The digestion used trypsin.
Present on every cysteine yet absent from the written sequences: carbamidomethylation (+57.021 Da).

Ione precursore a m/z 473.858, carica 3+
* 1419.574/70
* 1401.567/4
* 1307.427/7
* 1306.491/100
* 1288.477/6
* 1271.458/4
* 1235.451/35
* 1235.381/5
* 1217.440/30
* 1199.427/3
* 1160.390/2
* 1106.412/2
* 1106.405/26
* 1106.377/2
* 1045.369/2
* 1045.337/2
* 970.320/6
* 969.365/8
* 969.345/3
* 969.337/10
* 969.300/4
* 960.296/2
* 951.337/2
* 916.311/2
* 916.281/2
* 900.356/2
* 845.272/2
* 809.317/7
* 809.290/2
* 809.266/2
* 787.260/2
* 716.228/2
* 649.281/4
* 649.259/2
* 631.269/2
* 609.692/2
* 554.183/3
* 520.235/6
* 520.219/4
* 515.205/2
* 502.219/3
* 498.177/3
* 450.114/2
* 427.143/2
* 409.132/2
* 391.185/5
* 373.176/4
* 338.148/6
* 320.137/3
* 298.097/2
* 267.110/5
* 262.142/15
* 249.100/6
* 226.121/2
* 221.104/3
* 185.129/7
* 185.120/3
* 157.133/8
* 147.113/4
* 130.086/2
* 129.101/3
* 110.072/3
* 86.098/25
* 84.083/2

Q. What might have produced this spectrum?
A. LAEHCCEEEDK (prob. 0.99)

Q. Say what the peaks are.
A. 147.113 y1, 262.142 y2, 391.185 y3, 520.219 y4, 649.259 y5, 809.290 y6, 969.337 y7, 1106.377 y8, 1235.451 y9, 1306.491 y10, 185.129 b2, 226.121 b4²⁺, 900.356 b7, 515.205 b8²⁺, 129.101 y1-H2O, 130.086 y1-NH3, 373.176 y3-H2O, 502.219 y4-H2O, 631.269 y5-H2O, 951.337 y7-H2O, 1217.440 y9-H2O, 609.692 y9-NH3²⁺, 1288.477 y10-H2O, 157.133 a2, 1419.574 parent, 249.100 int. EH-H2O, 267.110 int. EH, 298.097 int. HC, 320.137 int. AEH-H2O, 338.148 int. AEH, 409.132 int. EHC-H2O, 427.143 int. EHC, 450.114 int. CCE, 498.177 int. AEHC, 84.083 immonium K-NH3, 86.098 immonium L/I, 110.072 immonium H

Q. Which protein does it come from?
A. Albumin B (alb-b, P14872), residues 187 to 197; it is shared, with other genes numbering 2.